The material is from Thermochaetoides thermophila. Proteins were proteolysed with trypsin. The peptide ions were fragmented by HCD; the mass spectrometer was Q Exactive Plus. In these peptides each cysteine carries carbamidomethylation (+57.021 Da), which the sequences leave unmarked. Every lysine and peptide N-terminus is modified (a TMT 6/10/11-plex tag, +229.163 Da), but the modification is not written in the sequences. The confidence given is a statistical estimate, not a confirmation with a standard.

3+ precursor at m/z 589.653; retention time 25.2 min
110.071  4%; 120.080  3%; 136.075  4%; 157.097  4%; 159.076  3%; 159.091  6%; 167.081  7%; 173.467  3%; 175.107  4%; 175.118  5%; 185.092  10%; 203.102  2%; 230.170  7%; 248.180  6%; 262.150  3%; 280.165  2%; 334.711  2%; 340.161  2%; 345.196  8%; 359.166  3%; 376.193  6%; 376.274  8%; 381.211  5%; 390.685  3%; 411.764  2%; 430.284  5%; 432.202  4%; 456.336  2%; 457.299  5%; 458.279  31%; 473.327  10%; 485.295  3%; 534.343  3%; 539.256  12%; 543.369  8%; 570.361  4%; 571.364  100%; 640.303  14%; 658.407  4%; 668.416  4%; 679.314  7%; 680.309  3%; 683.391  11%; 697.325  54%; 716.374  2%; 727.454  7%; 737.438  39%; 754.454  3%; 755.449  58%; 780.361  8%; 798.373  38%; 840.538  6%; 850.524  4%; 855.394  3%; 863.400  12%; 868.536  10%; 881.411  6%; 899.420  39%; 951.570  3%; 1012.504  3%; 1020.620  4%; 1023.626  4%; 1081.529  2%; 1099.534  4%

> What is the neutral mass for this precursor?
(m/z − 1.00728) × 3 = 1765.937 Da.

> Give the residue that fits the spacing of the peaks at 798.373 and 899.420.
Gap of 101.047 observed, consistent with residue mass 101.048 for threonine (T).

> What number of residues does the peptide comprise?
14 residues long.

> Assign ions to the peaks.
imm Y 136.075
PS-CO internal 157.097
TG internal 159.076
PS-H2O internal 167.081
TT-CO internal 175.107
y(1) 175.118
PS internal 185.092
TT internal 203.102
tag ion 230.170
y(2) 262.150
y(6)-H2O(2+) 340.161
b(1) 345.196
y(3)-NH3 359.166
y(3) 376.193
y(7)-H2O(2+) 390.685
a(2) 430.284
b(2) 458.279
y(4) 539.256
a(3) 543.369
b(3) 571.364
y(5) 640.303
b(4) 668.416
y(6)-H2O 679.314
y(6) 697.325
a(5) 727.454
b(5)-H2O 737.438
b(5) 755.449
y(7)-H2O 780.361
y(7) 798.373
a(6) 840.538
b(6)-H2O 850.524
b(6) 868.536
y(8)-H2O 881.411
y(8) 899.420
b(7)-H2O 951.570
y(9) 1012.504
y(10)-H2O 1081.529
y(10) 1099.534

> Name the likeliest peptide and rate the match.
{"DLLPSITTGTYNSR": "99%"}

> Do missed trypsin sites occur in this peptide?
No.